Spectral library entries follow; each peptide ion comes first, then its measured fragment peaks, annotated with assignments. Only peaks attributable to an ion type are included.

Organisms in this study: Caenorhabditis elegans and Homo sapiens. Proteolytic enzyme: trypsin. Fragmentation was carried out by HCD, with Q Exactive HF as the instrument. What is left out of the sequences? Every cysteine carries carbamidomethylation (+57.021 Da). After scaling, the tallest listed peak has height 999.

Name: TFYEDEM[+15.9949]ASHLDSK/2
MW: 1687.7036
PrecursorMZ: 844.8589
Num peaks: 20
120.08 87 imm. F
129.10 161 y1-H2O
130.09 88 y1-NH3
136.08 358 imm. Y
147.11 147 y1
221.13 999 a2
234.14 304 y2
249.12 424 b2
265.12 170 int(YE-CO)
293.11 113 int(YE)
349.17 121 y3
412.19 95 b3
462.25 93 y4
599.31 124 y5
686.35 106 y6
720.80 65 y12++
1148.49 107 y10
1277.54 157 y11
1376.59 79 y12-CH4SO
1440.59 91 y12
Reliability: 0.99

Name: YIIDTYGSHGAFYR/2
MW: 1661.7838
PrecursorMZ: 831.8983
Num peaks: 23
120.08 147 imm. F
136.08 696 imm. Y
175.12 226 y1
199.18 54 int(II-CO)
201.12 72 int(ID-CO)
217.08 59 int(DT)
227.18 49 int(II)
229.12 69 int(ID)
249.16 999 a2
277.15 516 b2
312.15 53 int(IDT-H2O)
330.17 81 int(IDT)
338.18 61 y2
556.28 51 y4
613.31 213 y5
750.37 171 y6
837.40 124 y7
894.42 448 y8
1057.49 232 y9
1158.54 275 y10
1256.55 56 y11-NH3
1273.55 307 y11
1386.64 221 y12
Reliability: 0.99

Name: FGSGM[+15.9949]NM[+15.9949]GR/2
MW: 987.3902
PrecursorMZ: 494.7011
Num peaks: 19
117.07 21 int(GS-CO)
120.08 999 imm. F
145.06 49 int(GS)
175.12 82 y1
177.10 153 a2
205.10 233 b2
232.14 83 y2
292.13 28 b3
315.18 25 y3-CH4SO
379.17 30 y3
429.22 60 y4-CH4SO
576.25 35 y5-CH4SO
633.27 75 y6-CH4SO
640.25 20 y5
697.27 36 y6
720.31 74 y7-CH4SO
777.33 81 y8-CH4SO
784.31 29 y7
841.33 40 y8
Reliability: 0.99

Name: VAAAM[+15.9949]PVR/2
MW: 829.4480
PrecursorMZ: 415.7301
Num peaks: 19
70.07 102 imm. P
72.08 999 imm. V
115.09 82 int(AA-CO)
143.08 64 int(AA)
143.12 413 a2
169.13 26 int(PV-CO)
171.11 330 b2
175.12 136 y1
197.13 32 int(PV)
242.15 56 b3
354.21 46 y3-NH3
371.24 206 y3
454.27 34 y4-CH4SO
518.27 50 y4
525.31 44 y5-CH4SO
589.31 41 y5
596.35 158 y6-CH4SO
660.35 61 y6
667.39 57 y7-CH4SO
Reliability: 0.99

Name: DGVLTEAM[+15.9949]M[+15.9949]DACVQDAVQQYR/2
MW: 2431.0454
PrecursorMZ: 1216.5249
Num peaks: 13
175.12 818 y1
272.12 669 b3
466.24 326 y3
468.25 292 b5-H2O
594.30 999 y4
693.36 331 y5
764.40 628 y6
879.43 621 y7
1007.49 702 y8
1106.56 571 y9
1266.58 685 y10
1452.63 380 y12
1535.69 405 y13-CH4SO
Reliability: 0.99